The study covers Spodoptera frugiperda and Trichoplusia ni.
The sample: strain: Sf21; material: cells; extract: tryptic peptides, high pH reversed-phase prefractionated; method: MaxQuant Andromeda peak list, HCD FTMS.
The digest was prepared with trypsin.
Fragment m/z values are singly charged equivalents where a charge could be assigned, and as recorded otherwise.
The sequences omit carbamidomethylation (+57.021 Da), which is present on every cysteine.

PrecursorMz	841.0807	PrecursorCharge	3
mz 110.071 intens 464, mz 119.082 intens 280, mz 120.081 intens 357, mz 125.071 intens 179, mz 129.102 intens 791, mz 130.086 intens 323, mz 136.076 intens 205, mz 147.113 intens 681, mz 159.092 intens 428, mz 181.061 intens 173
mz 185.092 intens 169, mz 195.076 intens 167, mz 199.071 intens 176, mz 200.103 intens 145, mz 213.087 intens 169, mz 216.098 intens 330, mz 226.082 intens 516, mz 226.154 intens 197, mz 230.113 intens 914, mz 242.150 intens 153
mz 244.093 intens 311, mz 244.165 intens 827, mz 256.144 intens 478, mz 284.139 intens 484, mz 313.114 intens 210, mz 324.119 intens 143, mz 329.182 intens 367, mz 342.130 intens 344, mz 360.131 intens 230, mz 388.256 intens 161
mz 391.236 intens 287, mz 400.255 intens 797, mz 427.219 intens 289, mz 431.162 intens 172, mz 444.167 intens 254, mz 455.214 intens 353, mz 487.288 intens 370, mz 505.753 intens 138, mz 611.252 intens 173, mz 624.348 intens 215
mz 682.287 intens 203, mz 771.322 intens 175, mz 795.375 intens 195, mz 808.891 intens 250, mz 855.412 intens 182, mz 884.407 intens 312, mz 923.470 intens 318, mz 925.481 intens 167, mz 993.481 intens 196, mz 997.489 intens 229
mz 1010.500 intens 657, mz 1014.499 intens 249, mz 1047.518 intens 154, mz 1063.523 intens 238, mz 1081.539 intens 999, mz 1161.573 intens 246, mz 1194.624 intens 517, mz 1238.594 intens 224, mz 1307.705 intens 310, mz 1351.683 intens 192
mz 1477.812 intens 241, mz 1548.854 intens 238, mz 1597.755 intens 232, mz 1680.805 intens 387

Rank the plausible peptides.
ENSPWCAQAGLLLASGNQHSPGVK
ID confidence: 0.99
Competing matches: none close

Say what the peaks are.
147.113: y1
400.255: y4
487.288: y5
624.348: y6
923.470: y9
1010.500: y10
505.753: y10++
1081.539: y11
1194.624: y12
1307.705: y13
1477.812: y15
1548.854: y16
244.093: b2
129.102: y1-H2O
130.086: y1-NH3
993.481: y10-NH3
1063.523: y11-H2O
226.082: b2-H2O
313.114: b3-H2O
216.098: a2
185.092: internal SP
200.103: internal AQ
242.150: internal AGL
256.144: internal PW-CO
284.139: internal PW
329.182: internal LASG
360.131: internal CAQ
444.167: internal PWC
110.071: imm H
159.092: imm W

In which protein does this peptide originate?
Exportin-5 (LOC118263828, A0A9R0EG88, Spodoptera frugiperda), residues 50 to 73 (other genes whose proteins hold it: 1).